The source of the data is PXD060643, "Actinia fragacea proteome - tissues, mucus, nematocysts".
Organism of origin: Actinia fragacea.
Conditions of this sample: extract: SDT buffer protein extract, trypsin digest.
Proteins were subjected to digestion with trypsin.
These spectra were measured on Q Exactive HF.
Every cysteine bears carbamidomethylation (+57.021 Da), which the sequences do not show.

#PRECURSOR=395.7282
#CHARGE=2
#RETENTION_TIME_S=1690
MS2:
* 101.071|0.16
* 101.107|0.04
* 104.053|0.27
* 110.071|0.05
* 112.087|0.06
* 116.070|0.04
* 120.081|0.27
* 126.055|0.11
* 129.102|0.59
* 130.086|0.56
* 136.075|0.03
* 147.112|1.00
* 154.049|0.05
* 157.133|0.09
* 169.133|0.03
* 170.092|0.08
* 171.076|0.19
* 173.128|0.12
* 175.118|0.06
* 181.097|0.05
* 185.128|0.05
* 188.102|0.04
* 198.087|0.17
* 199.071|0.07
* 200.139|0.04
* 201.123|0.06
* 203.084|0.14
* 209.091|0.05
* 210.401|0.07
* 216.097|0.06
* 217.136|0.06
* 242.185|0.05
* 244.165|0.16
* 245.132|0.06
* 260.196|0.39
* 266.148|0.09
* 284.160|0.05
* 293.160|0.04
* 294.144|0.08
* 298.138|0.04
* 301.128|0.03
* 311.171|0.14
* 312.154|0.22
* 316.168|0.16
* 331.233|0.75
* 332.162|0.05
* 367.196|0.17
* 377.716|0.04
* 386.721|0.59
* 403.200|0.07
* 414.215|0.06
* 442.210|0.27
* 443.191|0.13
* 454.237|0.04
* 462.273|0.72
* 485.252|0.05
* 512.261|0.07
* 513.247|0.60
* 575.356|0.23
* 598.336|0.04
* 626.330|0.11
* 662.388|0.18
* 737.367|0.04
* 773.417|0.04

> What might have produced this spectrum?
QSLMALK
Posterior probability: 99%
Competing matches: none found

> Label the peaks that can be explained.
- y(1)+, 147.112
- y(2)+, 260.196
- y(3)+, 331.233
- y(4)+, 462.273
- y(5)+, 575.356
- y(6)+, 662.388
- b(2)+, 216.097
- y(1)-H2O+, 129.102
- y(1)-NH3+, 130.086
- y(2)-H2O+, 242.185
- b(2)-H2O+, 198.087
- b(2)-NH3+, 199.071
- b(3)-H2O+, 311.171
- b(3)-NH3+, 312.154
- b(4)-H2O+, 442.210
- b(4)-NH3+, 443.191
- b(5)-H2O+, 513.247
- b(6)-H2O+, 626.330
- a(1)+, 101.071
- a(2)+, 188.102
- precursor-H2O++, 386.721
- internal AL-CO, 157.133
- internal SL-CO, 173.128
- internal AL, 185.128
- internal SL, 201.123
- internal MA, 203.084
- internal LM-CO, 217.136
- internal LM, 245.132
- internal LMA, 316.168
- internal SLM, 332.162
- internal SLMA, 403.200
- imm K, 101.107
- imm M, 104.053

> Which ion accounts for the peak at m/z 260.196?
The peak at m/z 260.196 is assigned to y(2)+, which represents the last 2 residues (LK), charge 1+.